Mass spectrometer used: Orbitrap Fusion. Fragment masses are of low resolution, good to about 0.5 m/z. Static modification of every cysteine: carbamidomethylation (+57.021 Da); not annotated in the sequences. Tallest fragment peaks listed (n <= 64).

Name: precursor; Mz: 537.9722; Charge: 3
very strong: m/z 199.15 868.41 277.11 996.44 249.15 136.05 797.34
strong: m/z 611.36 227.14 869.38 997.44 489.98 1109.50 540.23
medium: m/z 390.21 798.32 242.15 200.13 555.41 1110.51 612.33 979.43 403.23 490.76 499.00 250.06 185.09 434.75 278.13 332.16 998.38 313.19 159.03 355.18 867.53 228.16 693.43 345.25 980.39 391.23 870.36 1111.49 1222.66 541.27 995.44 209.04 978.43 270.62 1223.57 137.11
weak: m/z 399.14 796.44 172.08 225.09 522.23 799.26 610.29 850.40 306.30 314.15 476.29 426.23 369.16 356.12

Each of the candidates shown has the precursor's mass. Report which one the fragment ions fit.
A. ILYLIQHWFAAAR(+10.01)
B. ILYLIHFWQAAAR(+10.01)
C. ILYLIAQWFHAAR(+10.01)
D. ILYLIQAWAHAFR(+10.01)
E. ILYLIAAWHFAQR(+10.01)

Best fit: D
Tally of matched b and y ions: 13 for A, 11 for B, 13 for C, 19 for D and 12 for E.

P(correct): 0.99
Peak annotations:
ion	m/z
imm. Y	136.05
imm. W	159.03
y1+	185.09
a2+	199.15
b2-H2O+	209.04
b2+	227.14
y4++	270.62
y5++	306.30
y2+	332.16
b3+	390.21
b3+ isotope	391.23
y3+	403.23
y7++	434.75
y8++	499.00
y4-H2O+	522.23
y4+	540.23
y4+ isotope	541.27
y9++	555.41
y5+	611.36
y5+ isotope	612.33
y11++	693.43
y6+	797.34
y6+ isotope	798.32
y7+	868.41
y7+ isotope	869.38
y8-NH3+	979.43
y8-NH3+ isotope	980.39
y8+	996.44
y8+ isotope	997.44
y9+	1109.50
y9+ isotope	1110.51
y10+	1222.66
y10+ isotope	1223.57